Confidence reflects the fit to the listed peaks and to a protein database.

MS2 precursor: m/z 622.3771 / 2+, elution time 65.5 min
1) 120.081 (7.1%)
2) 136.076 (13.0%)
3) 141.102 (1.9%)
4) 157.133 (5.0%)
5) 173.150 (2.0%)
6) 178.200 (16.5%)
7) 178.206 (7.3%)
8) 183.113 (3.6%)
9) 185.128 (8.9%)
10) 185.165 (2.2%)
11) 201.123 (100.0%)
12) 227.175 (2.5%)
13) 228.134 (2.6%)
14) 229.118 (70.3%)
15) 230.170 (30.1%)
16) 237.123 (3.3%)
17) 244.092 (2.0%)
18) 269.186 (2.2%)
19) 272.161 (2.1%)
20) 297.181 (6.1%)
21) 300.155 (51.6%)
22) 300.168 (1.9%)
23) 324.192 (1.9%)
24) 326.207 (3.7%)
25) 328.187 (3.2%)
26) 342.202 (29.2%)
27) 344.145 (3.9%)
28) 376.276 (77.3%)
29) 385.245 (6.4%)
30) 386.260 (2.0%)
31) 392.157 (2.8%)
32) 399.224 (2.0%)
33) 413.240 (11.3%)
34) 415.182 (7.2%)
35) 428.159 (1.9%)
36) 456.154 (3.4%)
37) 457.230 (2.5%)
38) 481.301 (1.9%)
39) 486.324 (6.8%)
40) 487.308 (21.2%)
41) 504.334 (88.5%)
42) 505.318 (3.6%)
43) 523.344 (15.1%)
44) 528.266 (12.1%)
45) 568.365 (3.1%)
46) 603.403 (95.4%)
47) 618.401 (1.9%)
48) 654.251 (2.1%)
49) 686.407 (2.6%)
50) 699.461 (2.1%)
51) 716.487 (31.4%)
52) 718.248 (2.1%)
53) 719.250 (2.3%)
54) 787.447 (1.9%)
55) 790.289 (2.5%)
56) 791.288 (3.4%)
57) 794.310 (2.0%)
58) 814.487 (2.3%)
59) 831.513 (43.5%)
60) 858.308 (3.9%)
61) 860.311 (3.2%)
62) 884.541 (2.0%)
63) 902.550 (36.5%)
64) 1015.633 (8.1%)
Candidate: DILADIVQK[TMT6plex] - high, 99%
Formula: C53[13C]4H99N12[15N]O17
Theoretical neutral mass: 1242.7386 Da
Error: +0.8 ppm
Protein's organism: Mus musculus
Residues the ladder does not order: D1-I2
Fragment assignments: 201.123 = a2, 603.403 = y3, 504.334 = y2, 376.276 = y1, 229.118 = b2, 300.155 = int(LAD), 831.513 = y5, 902.550 = y6, 716.487 = y4, 230.170 = whole tag, 342.202 = b3, 487.308 = y2-NH3, 528.266 = b5, 413.240 = b4, 185.128 = int(LA), 1015.633 = y7, 486.324 = y2-H2O, 385.245 = a4, 157.133 = int(LA-CO), 328.187 = int(DIV), 228.134 = int(VQ), 227.175 = int(IL), 814.487 = y5-NH3, 699.461 = y4-NH3, 884.541 = y6-H2O, 399.224 = int(ADIV), 324.192 = b3-H2O

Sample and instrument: The sample was sourced from Mus musculus. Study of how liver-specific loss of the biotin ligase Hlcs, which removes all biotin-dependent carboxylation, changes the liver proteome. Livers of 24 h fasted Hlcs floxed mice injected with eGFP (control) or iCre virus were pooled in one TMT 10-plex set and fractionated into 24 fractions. Recorded for this sample: run type: fraction series; material: liver; genotype: Hlcs floxed; time: 24 h fasted; tmt mix: eGFP-injected control and iCre-injected Hlcs liver knockout; fraction: 14. For digestion, trypsin was used. Instrument: Orbitrap Fusion Lumos; fragmentation: HCD.